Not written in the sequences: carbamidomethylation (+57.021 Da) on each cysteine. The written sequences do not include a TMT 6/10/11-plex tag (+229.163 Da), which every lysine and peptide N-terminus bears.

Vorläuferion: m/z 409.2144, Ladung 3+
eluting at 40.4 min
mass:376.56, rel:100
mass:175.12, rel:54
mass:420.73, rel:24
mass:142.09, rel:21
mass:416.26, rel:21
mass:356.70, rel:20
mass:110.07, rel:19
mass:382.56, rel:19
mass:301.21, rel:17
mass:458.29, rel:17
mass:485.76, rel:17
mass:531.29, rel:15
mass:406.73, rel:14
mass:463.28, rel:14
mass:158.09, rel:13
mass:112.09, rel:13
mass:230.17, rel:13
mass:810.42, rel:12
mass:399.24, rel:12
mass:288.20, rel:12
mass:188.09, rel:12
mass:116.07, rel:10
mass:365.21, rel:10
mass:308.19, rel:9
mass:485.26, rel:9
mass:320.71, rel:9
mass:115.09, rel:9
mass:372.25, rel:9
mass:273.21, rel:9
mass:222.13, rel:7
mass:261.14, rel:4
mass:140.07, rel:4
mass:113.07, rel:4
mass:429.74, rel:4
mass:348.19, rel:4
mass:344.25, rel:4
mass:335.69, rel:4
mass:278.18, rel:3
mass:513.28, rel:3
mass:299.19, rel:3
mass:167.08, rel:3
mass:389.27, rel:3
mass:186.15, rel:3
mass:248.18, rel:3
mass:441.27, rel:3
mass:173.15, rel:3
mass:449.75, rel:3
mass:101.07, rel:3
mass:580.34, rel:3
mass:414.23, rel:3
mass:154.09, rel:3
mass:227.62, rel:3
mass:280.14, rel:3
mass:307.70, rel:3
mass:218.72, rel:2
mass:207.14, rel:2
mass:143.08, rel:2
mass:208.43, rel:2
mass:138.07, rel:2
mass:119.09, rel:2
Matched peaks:
101.07: immonium Q
112.09: immonium R-NH3
158.09: y1-NH3
175.12: y1
230.17: whole tag
273.21: a1
288.20: y2
299.19: b4-H3PO4 2+
301.21: b1
335.69: y5-NH3 2+
344.25: a2
356.70: b5-H3PO4 2+
372.25: b2
376.56: precursor-H3PO4 3+
399.24: y3-NH3
414.23: y7-H3PO4 2+
416.26: y3
420.73: b6-H3PO4 2+
441.27: b3-H3PO4
513.28: y4-H2O
531.29: y4
Interpretation: AAS(ph)RDQLR (prob. 99%)
Mods: phosphorylation on S3 | Elemental formula: C44[13C]4H86N16[15N]O18P | Theoretical neutral mass: 1224.6179 Da | Backbone bonds with an ion: 6 of 7 | Observed mass: 1224.621 Da | Order not shown by the fragments: S3-R4

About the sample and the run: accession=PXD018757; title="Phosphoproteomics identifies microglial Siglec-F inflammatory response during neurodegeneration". Origin (species): Mus musculus. Experimental condition: method: TMT labelled, phosphopeptide enrichment, LC-MS/MS. Digest: trypsin. Fragmentation | HCD.